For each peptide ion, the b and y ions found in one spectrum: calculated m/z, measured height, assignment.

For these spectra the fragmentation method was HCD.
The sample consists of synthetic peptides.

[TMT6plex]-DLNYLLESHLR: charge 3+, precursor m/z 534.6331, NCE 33
175.119 / 10 y1
213.135 / 3 y3++
256.651 / 6 y4++
288.203 / 6 y2
321.172 / 3 y5++
345.197 / 6 b1
377.714 / 11 y6++
425.262 / 10 y3
434.256 / 3 y7++
458.281 / 14 b2
512.294 / 41 y4
572.324 / 100 b3
641.337 / 65 y5
735.387 / 93 b4
754.421 / 86 y6
848.472 / 29 b5
867.505 / 13 y7
961.556 / 3 b6
1030.568 / 1 y8

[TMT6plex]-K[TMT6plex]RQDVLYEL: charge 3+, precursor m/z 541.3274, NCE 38
132.102 / 28 y1
261.145 / 2 y2
372.268 / 3 b2++
424.208 / 1 y3
436.298 / 1 b3++
493.811 / 88 b4++
543.345 / 58 b5++
599.887 / 100 b6++
681.419 / 41 b7++
745.940 / 28 b8++

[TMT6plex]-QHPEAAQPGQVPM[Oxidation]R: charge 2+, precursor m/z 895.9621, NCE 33
175.119 / 5 y1
358.229 / 67 b1
419.207 / 10 y3
495.288 / 100 b2
637.328 / 5 b10++
686.862 / 10 b11++
717.351 / 10 y13++
721.383 / 10 b4
792.420 / 5 b5
800.408 / 14 y7
863.457 / 24 b6
991.516 / 19 b7
1296.636 / 29 y12
1372.717 / 14 b11
1433.695 / 5 y13

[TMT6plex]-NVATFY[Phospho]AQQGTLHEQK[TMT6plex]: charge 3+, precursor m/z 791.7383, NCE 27
376.276 / 63 y1
385.722 / 100 y4++
442.264 / 44 y5++
443.282 / 39 b2
492.787 / 34 y6++
504.334 / 60 y2
514.319 / 26 b3
521.298 / 58 y7++
585.327 / 19 y8++
615.366 / 27 b4
633.377 / 76 y3
762.435 / 21 b5
770.436 / 88 y4
870.919 / 38 b13++
883.520 / 22 y5
935.440 / 31 b14++
965.967 / 21 y14++
1041.589 / 33 y7
1076.502 / 28 b7

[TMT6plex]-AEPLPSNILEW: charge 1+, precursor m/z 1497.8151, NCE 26
301.207 / 4 b1
430.250 / 25 b2
527.303 / 5 b3
640.387 / 72 b4
737.440 / 2 b5
824.472 / 9 b6
858.436 / 27 y7
938.514 / 26 b7
971.520 / 1 y8
1051.599 / 53 b8
1068.572 / 38 y9
1164.683 / 50 b9
1197.615 / 11 y10
1293.725 / 100 b10

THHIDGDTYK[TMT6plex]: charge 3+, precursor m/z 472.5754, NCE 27
239.114 / 8 b2
270.173 / 17 y2++
302.646 / 11 b5++
320.697 / 8 y3++
331.156 / 5 b6++
376.173 / 11 b3
376.276 / 100 y1
388.670 / 35 b7++
439.194 / 24 b8++
489.257 / 6 b4
520.725 / 3 b9++
539.339 / 59 y2
589.306 / 2 y8++
604.284 / 5 b5
640.387 / 12 y3
661.305 / 2 b6
776.332 / 18 b7
812.435 / 2 y5
877.380 / 13 b8

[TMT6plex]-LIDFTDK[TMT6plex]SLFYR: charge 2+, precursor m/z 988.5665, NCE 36
175.119 / 31 y1
338.182 / 8 y2
343.254 / 74 b1
456.338 / 32 b2
485.251 / 9 y3
521.816 / 36 y6++
571.365 / 87 b3
579.329 / 4 y7++
598.335 / 7 y4
646.387 / 2 b7++
685.367 / 10 y5
689.903 / 7 b8++
703.388 / 62 y9++
718.434 / 8 b4
746.445 / 11 b9++
760.901 / 3 y10++
817.443 / 7 y11++
819.481 / 8 b5
819.979 / 16 b10++
901.511 / 13 b11++
934.508 / 59 b6
1042.625 / 100 y6
1157.652 / 7 y7
1258.699 / 12 y8
1291.766 / 5 b7
1378.798 / 3 b8
1405.768 / 57 y9
1491.882 / 2 b9
1520.795 / 26 y10
1633.879 / 21 y11
1638.951 / 3 b10
1802.014 / 8 b11

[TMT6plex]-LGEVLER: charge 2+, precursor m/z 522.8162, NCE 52
175.119 / 100 y1
304.162 / 8 y2
343.254 / 16 b1
400.276 / 23 b2
417.246 / 5 y3
516.314 / 8 y4
529.318 / 88 b3
628.387 / 13 b4
702.378 / 4 y6
741.471 / 1 b5